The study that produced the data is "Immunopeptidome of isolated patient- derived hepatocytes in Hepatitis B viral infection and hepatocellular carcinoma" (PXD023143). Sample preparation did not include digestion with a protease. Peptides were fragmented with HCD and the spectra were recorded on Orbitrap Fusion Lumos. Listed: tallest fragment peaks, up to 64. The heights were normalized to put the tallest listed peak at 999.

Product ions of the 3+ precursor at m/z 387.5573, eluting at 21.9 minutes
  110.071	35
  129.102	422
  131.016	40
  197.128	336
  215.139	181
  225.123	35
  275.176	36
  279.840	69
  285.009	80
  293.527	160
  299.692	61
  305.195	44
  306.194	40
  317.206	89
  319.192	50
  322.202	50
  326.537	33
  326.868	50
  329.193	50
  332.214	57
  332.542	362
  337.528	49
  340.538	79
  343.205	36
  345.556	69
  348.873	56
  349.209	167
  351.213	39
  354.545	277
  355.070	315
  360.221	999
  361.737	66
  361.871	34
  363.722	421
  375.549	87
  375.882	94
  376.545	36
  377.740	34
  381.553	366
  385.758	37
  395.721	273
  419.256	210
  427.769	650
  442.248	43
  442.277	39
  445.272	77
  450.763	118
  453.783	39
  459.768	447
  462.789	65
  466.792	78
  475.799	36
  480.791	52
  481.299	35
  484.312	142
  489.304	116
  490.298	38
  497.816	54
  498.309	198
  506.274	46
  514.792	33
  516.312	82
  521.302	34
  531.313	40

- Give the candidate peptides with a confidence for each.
  ELKQRLRAM(+15.99)
Confidence in the match: 99%

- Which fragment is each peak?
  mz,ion
506.274,y4+
395.721,y6++
459.768,y7++
516.312,y8++
462.789,b7++
498.309,b8++
329.193,y3-CH4SO+
442.277,y4-CH4SO+
363.722,y6-CH4SO++
427.769,y7-CH4SO++
484.312,y8-CH4SO++
225.123,b2-H2O+
319.192,b5-H2O++
453.783,b7-H2O++
489.304,b8-H2O++
215.139,a2+
381.553,parent-H2O+++

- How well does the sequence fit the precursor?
  m/z (calc) = 387.5571; error = +0.4 ppm.

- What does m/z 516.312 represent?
  m/z 516.312 corresponds to y8++, i.e. the last 8 residues (LKQRLRAM), charge 2+.